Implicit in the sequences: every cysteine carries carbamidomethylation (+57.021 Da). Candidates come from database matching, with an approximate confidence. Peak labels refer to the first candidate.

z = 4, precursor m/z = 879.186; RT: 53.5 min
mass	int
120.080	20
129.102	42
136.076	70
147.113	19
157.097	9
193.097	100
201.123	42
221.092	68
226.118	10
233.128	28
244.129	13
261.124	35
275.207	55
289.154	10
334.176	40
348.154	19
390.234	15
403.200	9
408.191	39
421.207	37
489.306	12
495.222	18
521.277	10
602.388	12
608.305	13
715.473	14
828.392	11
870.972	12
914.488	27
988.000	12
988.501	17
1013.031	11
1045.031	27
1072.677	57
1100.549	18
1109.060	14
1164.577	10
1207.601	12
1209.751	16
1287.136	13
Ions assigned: 120.080 -> immonium F, 129.102 -> y1-H2O, 136.076 -> immonium Y, 147.113 -> y1, 193.097 -> a2, 201.123 -> internal IS, 221.092 -> b2, 233.128 -> internal PY-CO, 244.129 -> internal DK, 261.124 -> internal PY, 275.207 -> y2, 334.176 -> b3, 348.154 -> internal SPY, 390.234 -> y3, 403.200 -> b4-H2O, 408.191 -> internal PYF, 421.207 -> b4, 489.306 -> y4, 495.222 -> internal SPYF, 521.277 -> internal PYFI, 602.388 -> y5, 715.473 -> y6, 828.392 -> b7, 870.972 -> y14^2, 914.488 -> y15^2, 988.000 -> y16^2, 988.501 -> y16^2 isotope, 1013.031 -> y17-CH4SO^2, 1045.031 -> y17^2, 1072.677 -> y9, 1100.549 -> y18-NH3^2, 1109.060 -> y18^2, 1164.577 -> y19-NH3^2, 1209.751 -> y10, 1287.136 -> y21^2
Interpretation: GYISPYFINNQQNM[Oxidation]SCELEHPFILLVDKK 99%
Calculated monoisotopic mass: 3512.7108 Da; Intensity explained: 95%; Backbone bonds with an ion: 18 of 28; Protein match: Chaperonin GroEL (groEL, Q5ZXP3); Position in protein: 197-225; Measured neutral mass: 3512.715 Da

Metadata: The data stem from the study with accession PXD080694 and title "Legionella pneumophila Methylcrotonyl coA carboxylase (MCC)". Species in the dataset: Legionella pneumophila subsp. pneumophila and Legionella pneumophila subsp. pneumophila str. Philadelphia 1. The sample: strain: Philadelphia 1 (ATCC 33152); extract: StrepXT affinity purification, SDS-PAGE gel band. The proteins underwent trypsin digestion. Run on Orbitrap Exploris 240.